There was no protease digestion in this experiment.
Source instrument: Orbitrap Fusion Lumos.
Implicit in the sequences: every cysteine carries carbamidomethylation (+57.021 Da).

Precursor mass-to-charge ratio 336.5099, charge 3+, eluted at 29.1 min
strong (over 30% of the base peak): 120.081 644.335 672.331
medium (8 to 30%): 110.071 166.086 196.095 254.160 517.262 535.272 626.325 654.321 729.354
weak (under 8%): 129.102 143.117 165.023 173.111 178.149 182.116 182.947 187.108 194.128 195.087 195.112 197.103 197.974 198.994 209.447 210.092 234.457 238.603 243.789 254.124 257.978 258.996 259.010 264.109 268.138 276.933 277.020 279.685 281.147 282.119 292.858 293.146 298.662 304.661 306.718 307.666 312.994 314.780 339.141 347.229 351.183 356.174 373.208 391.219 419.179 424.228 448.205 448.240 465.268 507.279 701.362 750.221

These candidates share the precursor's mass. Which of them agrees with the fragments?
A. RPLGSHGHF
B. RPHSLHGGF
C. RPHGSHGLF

RPHGSHGLF, choice C. The b and y ion matches total 2 for A, 3 for B and 8 for C.

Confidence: secure
Peak labels: imm. H = 110.071; imm. F = 120.081; y1 = 166.086; b3-H2O^2 = 187.108; int(HG) = 195.087; b2 = 254.160; int(HGS-H2O) = 264.109; b5^2 = 268.138; int(HGS) = 282.119; int(GSHG) = 339.141; b7-H2O^2 = 356.174; b3-H2O = 373.208; b3 = 391.219; int(HGSH) = 419.179; b4 = 448.240; a5 = 507.279; b5-H2O = 517.262; b5 = 535.272; a6 = 644.335; b6-H2O = 654.321; b6 = 672.331; a7 = 701.362; b7 = 729.354